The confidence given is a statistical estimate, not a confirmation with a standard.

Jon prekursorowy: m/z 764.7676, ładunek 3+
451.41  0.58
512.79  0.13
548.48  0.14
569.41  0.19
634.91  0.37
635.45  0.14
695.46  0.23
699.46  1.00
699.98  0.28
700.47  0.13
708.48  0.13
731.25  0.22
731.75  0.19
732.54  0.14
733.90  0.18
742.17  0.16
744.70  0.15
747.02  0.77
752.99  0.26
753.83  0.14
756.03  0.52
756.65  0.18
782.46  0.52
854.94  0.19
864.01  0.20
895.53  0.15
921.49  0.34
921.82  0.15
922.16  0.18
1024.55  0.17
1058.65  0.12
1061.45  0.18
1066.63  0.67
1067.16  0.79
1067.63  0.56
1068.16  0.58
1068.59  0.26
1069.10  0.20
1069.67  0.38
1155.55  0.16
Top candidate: [+304.2071]-SK[+304.2071]AELMEISEDK[+304.2071] (0.99)
Error: -2.4 ppm | Matched intensity: 45% | Bond coverage: 6 of 11 | Protein match: Lupus La protein (SSB, P05455) | Organism: Homo sapiens | Observed mass: 2291.281 Da | Stretches of unproven order: S1-L5, M6-E7
Peak identities: y1 (451.41), y3 (695.46), y4 (782.46), y5 (895.53), y7 (1155.55), b8 2+ (756.03), b10 2+ (864.01), b11 2+ (921.49), y2-H2O (548.48), b8-H2O 2+ (747.02), y6 2+ or b4 2+ (512.79), b5 2+ or y7-H2O 2+ (569.41), y8 2+ or b6 2+ (634.91), y9 2+ or b7 2+ (699.46), y6 or b4 (1024.55)

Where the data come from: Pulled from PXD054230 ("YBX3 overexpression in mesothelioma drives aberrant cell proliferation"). Sample from Homo sapiens. Experimental condition: material: cultured cells; extract: OOPS interface (RNA-bound proteins); mixed conditions: mesothelioma patient-derived cell lines 7T, 8T, 13T and healthy primary control cells. Digestion of the proteins employed trypsin. The spectra come from Orbitrap Fusion Lumos, and fragmentation was by CID. Low-resolution MS/MS; allow 0.5 m/z on fragment masses.